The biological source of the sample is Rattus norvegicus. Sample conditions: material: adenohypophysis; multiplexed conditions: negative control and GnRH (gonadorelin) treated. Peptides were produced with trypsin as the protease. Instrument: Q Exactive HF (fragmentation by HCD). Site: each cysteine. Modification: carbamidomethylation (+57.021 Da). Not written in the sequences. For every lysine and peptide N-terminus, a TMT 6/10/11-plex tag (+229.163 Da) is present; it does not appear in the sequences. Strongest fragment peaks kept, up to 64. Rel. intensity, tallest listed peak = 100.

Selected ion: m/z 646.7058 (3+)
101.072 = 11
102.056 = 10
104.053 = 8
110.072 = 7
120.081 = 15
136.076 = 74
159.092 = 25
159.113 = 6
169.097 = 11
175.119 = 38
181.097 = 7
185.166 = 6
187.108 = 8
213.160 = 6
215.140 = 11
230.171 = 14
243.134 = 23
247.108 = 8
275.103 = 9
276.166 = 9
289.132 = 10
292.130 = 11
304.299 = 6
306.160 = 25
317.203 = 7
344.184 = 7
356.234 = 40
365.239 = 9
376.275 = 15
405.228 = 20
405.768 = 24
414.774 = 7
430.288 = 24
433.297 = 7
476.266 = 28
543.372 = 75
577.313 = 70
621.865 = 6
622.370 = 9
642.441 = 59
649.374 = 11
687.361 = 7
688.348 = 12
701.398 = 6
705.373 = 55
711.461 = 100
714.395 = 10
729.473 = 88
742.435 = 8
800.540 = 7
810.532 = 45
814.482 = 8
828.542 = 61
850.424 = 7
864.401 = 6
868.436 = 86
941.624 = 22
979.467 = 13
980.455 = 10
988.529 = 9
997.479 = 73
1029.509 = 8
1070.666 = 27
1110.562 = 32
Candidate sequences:
1. SLLVSVLEYQTAVMR: 0.99
Elemental formula: C84[13C]4H149N20[15N]O25S; Error: +5.0 ppm; Matched intensity: 81%; Bond coverage: 14 of 14; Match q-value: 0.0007; Precursor neutral mass: 1937.096 Da; Specificity: one end was not made by the enzyme
Annotated peaks: 101.072 Imm-Q; 102.056 Imm-E; 104.053 Imm-M; 136.076 Imm-Y; 159.113 int. VS-CO; 169.097 int. VS-H2O; 175.119 y1; 185.166 int. LV-CO; 187.108 int. VS; 213.160 int. LV; 215.140 int. LE-CO; 230.171 whole tag; 243.134 int. LE; 289.132 y2-NH3; 292.130 int. YQ; 306.160 y2; 317.203 b1; 344.184 y6-H2O^2+; 405.228 y3; 430.288 b2; 476.266 y4; 543.372 b3; 577.313 y5; 642.441 b4; 687.361 y6-H2O; 688.348 y6-NH3; 705.373 y6; 711.461 b5-H2O; 729.473 b5; 810.532 b6-H2O; 828.542 b6; 850.424 y7-H2O; 868.436 y7; 941.624 b7; 979.467 y8-H2O; 980.455 y8-NH3; 997.479 y8; 1070.666 b8; 1110.562 y9